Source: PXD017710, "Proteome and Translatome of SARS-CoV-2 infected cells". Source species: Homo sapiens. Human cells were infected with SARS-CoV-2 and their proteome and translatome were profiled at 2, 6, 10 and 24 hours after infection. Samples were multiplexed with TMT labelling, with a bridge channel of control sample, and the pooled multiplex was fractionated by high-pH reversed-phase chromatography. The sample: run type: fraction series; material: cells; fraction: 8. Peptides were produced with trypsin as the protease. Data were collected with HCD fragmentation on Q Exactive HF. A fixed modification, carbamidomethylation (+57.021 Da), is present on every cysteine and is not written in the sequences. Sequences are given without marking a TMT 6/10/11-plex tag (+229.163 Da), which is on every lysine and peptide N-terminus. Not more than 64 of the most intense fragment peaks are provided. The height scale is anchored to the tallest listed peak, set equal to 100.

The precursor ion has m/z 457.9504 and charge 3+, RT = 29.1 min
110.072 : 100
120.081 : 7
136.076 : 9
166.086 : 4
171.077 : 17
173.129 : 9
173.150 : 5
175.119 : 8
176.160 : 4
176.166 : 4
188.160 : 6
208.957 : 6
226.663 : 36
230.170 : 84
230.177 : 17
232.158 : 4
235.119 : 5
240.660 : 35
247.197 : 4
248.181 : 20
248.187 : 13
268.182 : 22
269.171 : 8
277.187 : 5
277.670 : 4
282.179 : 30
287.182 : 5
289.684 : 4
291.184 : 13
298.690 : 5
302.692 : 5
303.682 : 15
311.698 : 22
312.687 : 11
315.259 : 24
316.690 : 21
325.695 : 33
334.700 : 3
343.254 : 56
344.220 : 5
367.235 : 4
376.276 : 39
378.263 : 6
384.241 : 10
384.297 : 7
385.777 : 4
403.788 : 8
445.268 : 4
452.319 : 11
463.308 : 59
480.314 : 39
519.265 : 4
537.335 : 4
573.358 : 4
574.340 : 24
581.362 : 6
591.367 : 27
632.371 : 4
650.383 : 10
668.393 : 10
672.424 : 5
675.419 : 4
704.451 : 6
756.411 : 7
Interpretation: IHTSLQSK, 0.99
PTMs: only the fixed ones; Calculated monoisotopic mass: 1370.8287 Da; Mass error: +0.5 ppm; Bonds covered: 7 of 7; Protein: GPI ethanolamine phosphate transferase 2, catalytic subunit (PIGG, Q5H8A4); Taxon: Homo sapiens; Precursor neutral mass: 1370.829 Da; Order not shown by the fragments: none
Fragment matches: 376.276 y1, 463.308 y2, 232.158 y2++, 591.367 y3, 704.451 y4, 343.254 b1, 480.314 b2, 240.660 b2++, 581.362 b3, 291.184 b3++, 668.393 b4, 334.700 b4++, 573.358 y3-H2O, 574.340 y3-NH3, 287.182 y3-H2O++, 282.179 b3-H2O++, 650.383 b4-H2O, 325.695 b4-H2O++, 315.259 a1, 452.319 a2, 110.072 immonium H, 230.170 tag ion